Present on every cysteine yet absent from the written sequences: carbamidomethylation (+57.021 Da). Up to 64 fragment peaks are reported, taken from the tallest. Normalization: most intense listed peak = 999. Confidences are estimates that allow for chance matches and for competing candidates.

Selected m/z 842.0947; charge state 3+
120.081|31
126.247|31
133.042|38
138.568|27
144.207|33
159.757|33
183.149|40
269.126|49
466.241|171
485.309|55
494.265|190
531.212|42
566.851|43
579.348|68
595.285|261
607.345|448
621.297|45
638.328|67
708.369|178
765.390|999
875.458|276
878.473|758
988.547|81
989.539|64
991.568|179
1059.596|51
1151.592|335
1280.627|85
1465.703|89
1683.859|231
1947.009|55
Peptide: LPPDALPGNLAGQECILGLEFSGR - 90%
Elemental formula: C111H178N30O35S | Calculated mass: 2523.2792 Da | Error: -6.7 ppm | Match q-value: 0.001
Interpreted peaks:
| m/z | ion |
|---|---|
| 120.081 | immonium F |
| 133.042 | immonium C(cam) |
| 183.149 | a_2 |
| 269.126 | internal PGN |
| 466.241 | y_4 |
| 494.265 | b_5 |
| 579.348 | a_6 |
| 595.285 | y_5 |
| 607.345 | b_6 |
| 708.369 | y_6 |
| 765.390 | y_7 |
| 875.458 | b_9 |
| 878.473 | y_8 |
| 988.547 | b_10 |
| 991.568 | y_9 |
| 1059.596 | b_11 |
| 1151.592 | y_10 |
| 1280.627 | y_11 |
| 1465.703 | y_13 |

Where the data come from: Species in the dataset: Spodoptera frugiperda and Trichoplusia ni. The peptides result from digestion with trypsin. Where isotope peaks gave a fragment's charge, it was converted to its singly charged m/z.